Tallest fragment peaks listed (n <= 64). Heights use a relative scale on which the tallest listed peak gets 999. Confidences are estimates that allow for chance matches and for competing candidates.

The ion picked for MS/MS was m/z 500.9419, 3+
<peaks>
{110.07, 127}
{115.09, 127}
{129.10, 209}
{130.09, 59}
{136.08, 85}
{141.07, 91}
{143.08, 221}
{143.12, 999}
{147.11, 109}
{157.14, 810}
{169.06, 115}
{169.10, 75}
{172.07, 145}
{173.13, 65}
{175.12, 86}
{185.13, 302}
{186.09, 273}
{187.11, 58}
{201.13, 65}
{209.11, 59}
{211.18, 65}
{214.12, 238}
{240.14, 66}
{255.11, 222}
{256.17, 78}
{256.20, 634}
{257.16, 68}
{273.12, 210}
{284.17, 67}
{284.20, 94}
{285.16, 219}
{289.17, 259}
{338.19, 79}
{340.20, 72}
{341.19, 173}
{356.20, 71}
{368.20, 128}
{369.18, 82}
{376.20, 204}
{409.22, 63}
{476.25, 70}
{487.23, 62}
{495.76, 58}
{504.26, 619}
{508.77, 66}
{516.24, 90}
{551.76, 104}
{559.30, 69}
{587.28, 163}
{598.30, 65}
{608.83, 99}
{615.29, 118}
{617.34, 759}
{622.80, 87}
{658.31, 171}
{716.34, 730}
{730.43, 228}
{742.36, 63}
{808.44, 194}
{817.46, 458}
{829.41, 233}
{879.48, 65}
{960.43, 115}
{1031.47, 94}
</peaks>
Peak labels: 147.11 -> y1, 284.17 -> y2, 598.30 -> y5, 356.20 -> y6(2+), 808.44 -> y7, 879.48 -> y8, 508.77 -> y9(2+), 559.30 -> y10(2+), 608.83 -> y11(2+), 172.07 -> b2, 285.16 -> b3, 129.10 -> y1-H2O, 130.09 -> y1-NH3, 338.19 -> b7-H2O(2+), 257.16 -> a3, 110.07 -> immonium H
Candidate: NGIVTHAPLAQDHK, probability 0.90
Share of listed intensity explained: 14%
Bond coverage: 10 of 13
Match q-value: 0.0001
Source protein: Phosphoribosylamine--glycine ligase (purD, A0A9Q3SZA5)
Position in protein: 200-213
Protein's organism: Leuconostoc gasicomitatum
Stretches of unproven order: N1-G2, A10-D12
Likely interfering peptide: AIAAAAAMSHESNQK (3+, m/z 500.59): 185.13 -> b2, 256.17 -> b3, 476.25 -> y4, 742.36 -> y6, 960.43 -> y8, 1031.47 -> y9

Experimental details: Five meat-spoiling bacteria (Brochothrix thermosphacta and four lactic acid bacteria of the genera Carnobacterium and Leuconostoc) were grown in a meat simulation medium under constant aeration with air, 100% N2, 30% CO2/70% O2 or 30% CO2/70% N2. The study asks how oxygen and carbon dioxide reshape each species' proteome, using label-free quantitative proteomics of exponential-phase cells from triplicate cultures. Sample details: material: bacterial cells; medium: meat simulation medium; time: exponential growth phase. The digesting enzyme was trypsin. Tandem mass spectra were obtained on Q Exactive HF-X by means of HCD fragmentation.